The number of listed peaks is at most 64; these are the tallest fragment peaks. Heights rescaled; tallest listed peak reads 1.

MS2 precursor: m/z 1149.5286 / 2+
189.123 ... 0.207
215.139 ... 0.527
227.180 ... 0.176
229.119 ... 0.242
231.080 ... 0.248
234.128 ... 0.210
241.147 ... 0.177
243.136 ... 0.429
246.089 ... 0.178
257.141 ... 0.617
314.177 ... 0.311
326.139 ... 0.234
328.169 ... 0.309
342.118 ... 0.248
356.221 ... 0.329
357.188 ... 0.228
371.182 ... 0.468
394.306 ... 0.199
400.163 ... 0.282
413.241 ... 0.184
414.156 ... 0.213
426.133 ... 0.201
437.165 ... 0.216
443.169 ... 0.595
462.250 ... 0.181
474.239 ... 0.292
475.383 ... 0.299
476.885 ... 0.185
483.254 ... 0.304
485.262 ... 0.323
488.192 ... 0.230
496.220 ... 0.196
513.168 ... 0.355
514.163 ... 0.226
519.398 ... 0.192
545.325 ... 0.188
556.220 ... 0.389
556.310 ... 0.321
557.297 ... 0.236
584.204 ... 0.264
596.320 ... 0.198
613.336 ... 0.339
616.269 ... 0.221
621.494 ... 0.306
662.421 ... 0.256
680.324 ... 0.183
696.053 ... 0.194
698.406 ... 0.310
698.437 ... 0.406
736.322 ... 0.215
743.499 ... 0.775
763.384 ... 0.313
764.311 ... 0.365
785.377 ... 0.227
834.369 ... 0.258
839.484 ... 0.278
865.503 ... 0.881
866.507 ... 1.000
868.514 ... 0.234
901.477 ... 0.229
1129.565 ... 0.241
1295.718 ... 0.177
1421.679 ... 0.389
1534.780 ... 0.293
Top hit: no reliable match
Observed mass: 2297.043 Da

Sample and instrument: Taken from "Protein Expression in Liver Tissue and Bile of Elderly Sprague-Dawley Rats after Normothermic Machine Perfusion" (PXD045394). The sample material stems from Rattus norvegicus. Digestion of the proteins employed trypsin. Mass spectrometer: impact II.